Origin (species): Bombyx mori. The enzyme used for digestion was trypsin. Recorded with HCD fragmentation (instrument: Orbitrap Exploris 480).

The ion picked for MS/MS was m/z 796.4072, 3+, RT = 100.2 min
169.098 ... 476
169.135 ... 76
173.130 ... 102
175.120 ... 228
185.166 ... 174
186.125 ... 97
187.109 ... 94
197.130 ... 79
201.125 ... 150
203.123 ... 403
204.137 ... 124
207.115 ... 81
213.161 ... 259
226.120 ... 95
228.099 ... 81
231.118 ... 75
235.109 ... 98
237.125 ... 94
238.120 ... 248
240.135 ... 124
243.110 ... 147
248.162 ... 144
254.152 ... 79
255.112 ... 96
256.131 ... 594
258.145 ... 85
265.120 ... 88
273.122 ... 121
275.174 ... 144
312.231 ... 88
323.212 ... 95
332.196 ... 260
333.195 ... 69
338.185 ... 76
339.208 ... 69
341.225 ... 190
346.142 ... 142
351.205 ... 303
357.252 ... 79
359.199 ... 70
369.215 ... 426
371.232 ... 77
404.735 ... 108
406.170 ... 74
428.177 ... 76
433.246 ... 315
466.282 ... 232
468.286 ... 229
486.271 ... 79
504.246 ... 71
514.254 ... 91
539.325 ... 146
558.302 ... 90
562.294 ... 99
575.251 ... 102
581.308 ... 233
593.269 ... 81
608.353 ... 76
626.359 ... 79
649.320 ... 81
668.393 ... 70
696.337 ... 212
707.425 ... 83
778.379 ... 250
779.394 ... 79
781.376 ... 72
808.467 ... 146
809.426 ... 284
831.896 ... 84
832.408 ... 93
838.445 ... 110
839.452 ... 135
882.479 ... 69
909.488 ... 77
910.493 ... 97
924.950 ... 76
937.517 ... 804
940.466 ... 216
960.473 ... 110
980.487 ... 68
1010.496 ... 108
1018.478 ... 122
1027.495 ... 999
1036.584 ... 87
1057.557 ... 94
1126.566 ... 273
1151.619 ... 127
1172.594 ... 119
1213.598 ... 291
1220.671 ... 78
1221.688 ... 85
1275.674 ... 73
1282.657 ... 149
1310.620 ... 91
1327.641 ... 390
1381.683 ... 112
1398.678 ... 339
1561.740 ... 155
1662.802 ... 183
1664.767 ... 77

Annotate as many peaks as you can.
y1 +R 175.12, y2 +Y 338.19, y3 +K 466.28, y4 +D 581.31, y5 +D 696.34, y6 +L 809.43, y7 +M 940.47, y8 +S 1027.50, y8²⁺ 514.25, y9 +V 1126.57, y10 +S 1213.60, y11 +N 1327.64, y12 +A 1398.68, y13 +Y 1561.74, y13²⁺ 781.38, y14 +T 1662.80, y14²⁺ 831.90, y16²⁺ +SV 924.95, y17²⁺ +A 960.47, b2 +PA 169.10, b3 +S 256.13, b4 +L 369.22, b5 +V 468.29, b6 +A 539.33, b7 +S 626.36, y11-NH3 1310.62, b3-H2O 238.12, b4-H2O 351.21, b7-H2O 608.35, b9-H2O 808.47, SL-CO internal 173.13, LV-CO internal 185.17, SV internal 187.11, SL internal 201.13, YA-CO internal 207.12, LV internal 213.16, YA internal 235.11, TY-CO internal 237.13, VAS-H2O internal 240.14, ANS-H2O internal 255.11, VAS internal 258.15, TY internal 265.12, ANS internal 273.12, ASLV internal 371.23

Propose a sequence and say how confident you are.
PASLVASVTYANSVSMLDDKYR
Est. probability: 0.99
Other possibilities: n/a

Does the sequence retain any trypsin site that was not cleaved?
Missed cleavage count: 1; located after K20.

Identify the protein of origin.
Apolipophorin protein (I, G1UIS8), residues 1651 to 1672.